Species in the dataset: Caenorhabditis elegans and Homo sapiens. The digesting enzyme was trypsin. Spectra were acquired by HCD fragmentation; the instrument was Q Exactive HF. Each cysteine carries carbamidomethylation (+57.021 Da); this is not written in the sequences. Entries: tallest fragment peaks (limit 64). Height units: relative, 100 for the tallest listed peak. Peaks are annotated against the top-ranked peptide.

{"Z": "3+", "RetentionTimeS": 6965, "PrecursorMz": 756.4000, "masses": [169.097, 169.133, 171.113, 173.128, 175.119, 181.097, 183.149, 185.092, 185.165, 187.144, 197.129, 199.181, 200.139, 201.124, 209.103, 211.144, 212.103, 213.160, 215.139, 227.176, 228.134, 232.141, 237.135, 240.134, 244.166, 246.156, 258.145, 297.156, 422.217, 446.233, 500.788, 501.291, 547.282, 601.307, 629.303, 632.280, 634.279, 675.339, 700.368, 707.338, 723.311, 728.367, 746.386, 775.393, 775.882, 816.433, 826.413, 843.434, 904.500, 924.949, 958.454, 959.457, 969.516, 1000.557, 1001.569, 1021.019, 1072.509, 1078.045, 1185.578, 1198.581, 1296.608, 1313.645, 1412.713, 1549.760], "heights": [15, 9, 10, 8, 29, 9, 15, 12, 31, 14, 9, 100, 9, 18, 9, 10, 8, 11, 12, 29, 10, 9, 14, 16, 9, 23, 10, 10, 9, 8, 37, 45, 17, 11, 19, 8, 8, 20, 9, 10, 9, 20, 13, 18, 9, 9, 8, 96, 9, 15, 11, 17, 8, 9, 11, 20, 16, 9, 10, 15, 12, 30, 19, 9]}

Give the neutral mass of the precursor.
Result 2266.178 Da; calc: (m/z − 1.00728) × 3.

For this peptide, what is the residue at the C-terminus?
R (arginine).

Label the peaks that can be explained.
175.119 (y1 +R); 246.156 (y2 +A); 446.233 (y4 +AE); 547.282 (y5 +T); 675.339 (y6 +Q); 746.386 (y7 +A); 843.434 (y8 +P); 422.217 (y8^2); 958.454 (y9 +D); 1072.509 (y10 +N); 1185.578 (y11 +L); 1313.645 (y12 +Q); 1412.713 (y13 +V); 1549.760 (y14 +H); 775.393 (y14^2); 1021.019 (y19^2); 227.176 (b2 +IL); 728.367 (y7-H2O); 826.413 (y8-NH3); 1296.608 (y12-NH3); 199.181 (a2); 169.097 (internal PA); 171.113 (internal LG); 173.128 (internal SL-CO); 200.139 (internal VQ-CO); 201.124 (internal SL); 209.103 (internal AH); 228.134 (internal VQ); 237.135 (internal HV); 240.134 (internal LGS-H2O); 258.145 (internal LGS); 297.156 (internal PAQ)

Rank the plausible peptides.
ILGSLYAHVQLNDPAQTAEAR (confidence 99%)

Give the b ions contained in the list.
b2.

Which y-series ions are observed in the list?
y1, y2, y4, y5, y6, y7, y8, y9, y10, y11, y12, y13, y14 and y19.

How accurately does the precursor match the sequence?
The calculated m/z equals 756.3975; accordingly, the error equals +3.3 ppm.